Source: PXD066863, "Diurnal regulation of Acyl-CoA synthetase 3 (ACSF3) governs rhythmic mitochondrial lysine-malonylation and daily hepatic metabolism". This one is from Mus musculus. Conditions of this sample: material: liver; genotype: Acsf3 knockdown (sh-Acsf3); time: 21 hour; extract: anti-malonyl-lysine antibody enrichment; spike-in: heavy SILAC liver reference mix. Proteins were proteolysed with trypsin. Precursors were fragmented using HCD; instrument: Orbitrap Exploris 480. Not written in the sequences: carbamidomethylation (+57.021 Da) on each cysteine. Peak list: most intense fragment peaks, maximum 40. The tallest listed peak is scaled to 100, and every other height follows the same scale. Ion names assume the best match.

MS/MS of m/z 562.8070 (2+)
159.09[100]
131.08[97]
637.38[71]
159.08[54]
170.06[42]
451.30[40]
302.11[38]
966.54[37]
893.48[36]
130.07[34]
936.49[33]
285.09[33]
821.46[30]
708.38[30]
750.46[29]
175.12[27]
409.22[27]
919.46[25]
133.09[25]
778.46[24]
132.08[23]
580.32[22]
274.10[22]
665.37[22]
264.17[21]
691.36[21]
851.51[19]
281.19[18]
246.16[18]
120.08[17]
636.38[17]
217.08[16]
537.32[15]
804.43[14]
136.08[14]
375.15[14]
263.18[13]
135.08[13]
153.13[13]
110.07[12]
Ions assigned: {"a2": 131.08, "y1": 153.13, "b2": 159.08, "W immonium": 159.09, "int(DT)": 217.08, "y2-18": 263.18, "y2-17": 264.17, "b3": 274.10, "y2": 281.19, "b4": 375.15, "y4": 451.30, "y5": 637.38, "y6": 750.46, "y7": 851.51, "y8": 966.54}
Best candidate: SADTLWGIQK[Label:13C(6)], almost certain, 99%
Molecular formula: C44[13C]6H79N13O16
Theoretical neutral mass: 1123.5969 Da
Error: +2.3 ppm
Organism: Mus musculus
Precursor neutral mass: 1123.599 Da